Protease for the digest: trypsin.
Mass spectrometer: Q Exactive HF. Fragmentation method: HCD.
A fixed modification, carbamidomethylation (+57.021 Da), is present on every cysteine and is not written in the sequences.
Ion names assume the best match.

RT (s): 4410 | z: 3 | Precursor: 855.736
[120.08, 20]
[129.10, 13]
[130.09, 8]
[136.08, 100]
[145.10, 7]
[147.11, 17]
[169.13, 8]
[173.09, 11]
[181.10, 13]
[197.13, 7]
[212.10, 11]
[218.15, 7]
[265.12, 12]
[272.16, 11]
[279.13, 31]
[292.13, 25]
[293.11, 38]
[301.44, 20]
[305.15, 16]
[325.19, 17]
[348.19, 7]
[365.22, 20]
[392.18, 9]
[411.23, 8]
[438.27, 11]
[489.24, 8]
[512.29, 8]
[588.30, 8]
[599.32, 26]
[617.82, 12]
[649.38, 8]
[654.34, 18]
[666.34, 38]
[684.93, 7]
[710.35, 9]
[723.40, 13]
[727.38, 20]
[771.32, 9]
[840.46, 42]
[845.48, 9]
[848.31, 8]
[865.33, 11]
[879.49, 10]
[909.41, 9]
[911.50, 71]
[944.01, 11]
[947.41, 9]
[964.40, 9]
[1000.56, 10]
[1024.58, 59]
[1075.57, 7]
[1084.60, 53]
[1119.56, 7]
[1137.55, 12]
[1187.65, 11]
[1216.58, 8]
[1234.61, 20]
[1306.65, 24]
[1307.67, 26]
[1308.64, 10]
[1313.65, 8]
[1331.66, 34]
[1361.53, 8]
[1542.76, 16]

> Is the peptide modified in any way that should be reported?
No, nothing to report.

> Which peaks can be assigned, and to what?
147.11 (y1), 218.15 (y2), 365.22 (y3), 512.29 (y4), 599.32 (y5), 727.38 (y6), 840.46 (y7), 911.50 (y8), 1024.58 (y9), 1187.65 (y10), 1137.55 (y20++), 292.13 (b2), 865.33 (b7), 964.40 (b8), 129.10 (y1-H2O), 130.09 (y1-NH3), 348.19 (y3-NH3), 710.35 (y6-NH3), 848.31 (b7-NH3), 1361.53 (b12-NH3), 120.08 (imm(F)), 136.08 (imm(Y))

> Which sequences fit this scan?
YQTNDNEVADNNYLALQSFFAK (prob. 99%)

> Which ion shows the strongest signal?
m/z 136.08 is assigned as imm(Y), that is, the immonium ion of tyrosine.